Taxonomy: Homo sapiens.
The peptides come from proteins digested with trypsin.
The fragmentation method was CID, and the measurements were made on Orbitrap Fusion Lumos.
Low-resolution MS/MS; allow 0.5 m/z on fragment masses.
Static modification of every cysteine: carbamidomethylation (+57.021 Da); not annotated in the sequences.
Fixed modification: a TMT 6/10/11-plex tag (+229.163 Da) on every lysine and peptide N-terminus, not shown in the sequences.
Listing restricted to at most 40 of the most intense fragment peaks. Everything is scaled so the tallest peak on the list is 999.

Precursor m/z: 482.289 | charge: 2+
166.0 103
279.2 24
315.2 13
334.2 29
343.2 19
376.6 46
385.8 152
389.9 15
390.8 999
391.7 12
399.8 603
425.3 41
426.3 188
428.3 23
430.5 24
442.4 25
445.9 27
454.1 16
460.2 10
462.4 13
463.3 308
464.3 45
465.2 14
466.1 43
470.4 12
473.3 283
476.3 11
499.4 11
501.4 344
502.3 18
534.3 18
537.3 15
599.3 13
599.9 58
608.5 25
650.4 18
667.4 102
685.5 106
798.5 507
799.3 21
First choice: ISAALPY [85%]
Chemical formula: C43[13C]4H75N8[15N]O12
Calculated monoisotopic mass: 962.5640 Da
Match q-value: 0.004
Residues whose order the peaks leave open: I1-S2, A4-L5, P6-Y7
Peak assignments: {"y2": 279.2, "y4": 463.3, "b2": 430.5, "b3": 501.4, "b5": 685.5, "b5-18": 667.4, "y4 iso1": 464.3, "b3 iso1": 502.3}